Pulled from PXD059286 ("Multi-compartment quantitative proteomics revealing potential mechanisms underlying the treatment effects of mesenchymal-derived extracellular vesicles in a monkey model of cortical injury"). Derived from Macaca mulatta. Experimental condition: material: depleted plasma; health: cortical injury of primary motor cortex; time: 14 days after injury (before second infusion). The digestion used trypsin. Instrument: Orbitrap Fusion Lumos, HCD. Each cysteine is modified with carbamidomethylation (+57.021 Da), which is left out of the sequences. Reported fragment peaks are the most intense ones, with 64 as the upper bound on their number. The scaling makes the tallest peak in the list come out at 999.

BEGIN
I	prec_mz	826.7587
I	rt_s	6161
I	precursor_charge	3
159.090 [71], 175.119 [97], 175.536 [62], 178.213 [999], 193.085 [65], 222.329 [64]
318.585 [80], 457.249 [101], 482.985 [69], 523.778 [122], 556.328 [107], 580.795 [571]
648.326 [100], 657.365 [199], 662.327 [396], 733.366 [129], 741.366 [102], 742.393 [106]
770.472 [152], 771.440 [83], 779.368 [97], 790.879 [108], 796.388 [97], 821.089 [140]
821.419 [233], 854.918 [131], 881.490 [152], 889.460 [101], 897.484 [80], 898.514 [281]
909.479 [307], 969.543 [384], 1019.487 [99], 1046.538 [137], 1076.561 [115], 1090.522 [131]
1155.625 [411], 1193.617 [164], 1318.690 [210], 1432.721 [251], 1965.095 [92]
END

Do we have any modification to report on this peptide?
The answer is no.

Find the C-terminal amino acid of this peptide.
Arginine, symbol R.

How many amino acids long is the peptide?
A total of 22 residues.

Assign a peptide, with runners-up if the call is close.
DGRPEIQLHNYWAQLTVGAGPR - 99%

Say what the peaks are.
175.119 y1, 457.249 y5, 556.328 y6, 657.365 y7, 898.514 y9, 969.543 y10, 1155.625 y11, 1318.690 y12, 1432.721 y13, 796.388 b7, 909.479 b8, 1046.538 b9, 523.778 b9++, 580.795 b10++, 662.327 b11++, 790.879 b13++, 854.918 b14++, 881.490 y9-NH3, 779.368 b7-NH3, 821.089 p-NH3+++, 159.090 Imm-W, 821.419 p-NH3+++ 13C

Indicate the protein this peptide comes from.
Sex hormone-binding globulin (SHBG, F6Z7P7), residues 195 to 216.

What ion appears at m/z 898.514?
The peak at m/z 898.514 belongs to y9, i.e. the last 9 residues (QLTVGAGPR), charge 1+.

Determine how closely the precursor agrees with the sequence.
The deviation from the calculated m/z of 826.7594 is -0.9 ppm.